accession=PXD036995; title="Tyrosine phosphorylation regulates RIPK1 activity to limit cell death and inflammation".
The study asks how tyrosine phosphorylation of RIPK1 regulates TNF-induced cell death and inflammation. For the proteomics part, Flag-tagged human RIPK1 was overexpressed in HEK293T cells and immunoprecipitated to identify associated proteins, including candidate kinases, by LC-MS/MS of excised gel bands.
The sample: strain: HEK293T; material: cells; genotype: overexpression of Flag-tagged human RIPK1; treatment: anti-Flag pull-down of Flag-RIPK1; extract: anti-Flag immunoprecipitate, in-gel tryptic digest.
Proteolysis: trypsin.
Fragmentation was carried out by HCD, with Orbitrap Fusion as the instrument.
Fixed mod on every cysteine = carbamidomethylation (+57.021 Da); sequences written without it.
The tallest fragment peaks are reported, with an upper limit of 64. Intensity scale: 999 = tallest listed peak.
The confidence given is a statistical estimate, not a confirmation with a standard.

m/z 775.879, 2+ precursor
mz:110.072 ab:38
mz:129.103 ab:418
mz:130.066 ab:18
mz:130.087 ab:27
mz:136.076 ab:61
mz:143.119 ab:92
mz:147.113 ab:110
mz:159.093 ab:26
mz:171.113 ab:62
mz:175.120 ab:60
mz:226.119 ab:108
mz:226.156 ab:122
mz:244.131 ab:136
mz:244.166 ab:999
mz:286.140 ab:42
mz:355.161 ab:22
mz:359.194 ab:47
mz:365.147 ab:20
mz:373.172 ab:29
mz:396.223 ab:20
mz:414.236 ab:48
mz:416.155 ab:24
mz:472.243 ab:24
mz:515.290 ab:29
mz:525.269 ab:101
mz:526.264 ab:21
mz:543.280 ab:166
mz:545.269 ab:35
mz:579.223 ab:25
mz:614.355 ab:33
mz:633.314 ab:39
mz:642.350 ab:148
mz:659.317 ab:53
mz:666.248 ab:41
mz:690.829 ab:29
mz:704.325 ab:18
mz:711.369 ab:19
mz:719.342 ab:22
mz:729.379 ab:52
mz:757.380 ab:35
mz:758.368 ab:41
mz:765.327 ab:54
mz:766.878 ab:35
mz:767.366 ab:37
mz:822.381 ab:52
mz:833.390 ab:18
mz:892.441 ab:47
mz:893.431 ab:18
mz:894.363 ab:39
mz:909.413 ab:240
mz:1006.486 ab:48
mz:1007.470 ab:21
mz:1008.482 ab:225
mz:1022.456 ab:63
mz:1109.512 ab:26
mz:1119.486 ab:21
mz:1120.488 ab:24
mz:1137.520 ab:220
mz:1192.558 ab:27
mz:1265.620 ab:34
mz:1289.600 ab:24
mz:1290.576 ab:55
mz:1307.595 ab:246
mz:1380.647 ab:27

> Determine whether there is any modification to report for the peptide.
No, there is none to report.

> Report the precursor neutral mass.
Mass (neutral) 1549.743 Da, computed as (m/z − 1.00728) × 2.

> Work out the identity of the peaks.
ion	m/z
y1	147.113
y2	244.166
y3	359.194
y4	545.269
y5	659.317
y6	822.381
y7	909.413
y8	1008.482
y9	1137.520
y10	1265.620
y10^2+	633.314
y11	1380.647
y11^2+	690.829
b2	171.113
b3	286.140
b4	414.236
b5	543.280
b6	642.350
b7	729.379
b8	892.441
b9	1006.486
b10	1192.558
b11	1307.595
y1-18	129.103
y1-17	130.087
y2-18	226.156
y9-17	1120.488
b4-18	396.223
b5-18	525.269
b7-18	711.369
b11-17	1290.576
a2	143.119
a6	614.355
precursor-18^2+	766.878
precursor-17^2+	767.366
int(DK)	244.131
int(DKE-18)	355.161
int(SYN)	365.147
int(DKE)	373.172
int(NWD)	416.155
int(DKEV)	472.243
int(YNWD)	579.223
Imm-Y	136.076
Imm-W	159.093

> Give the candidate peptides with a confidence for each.
GLDKEVSYNWDPK, 0.99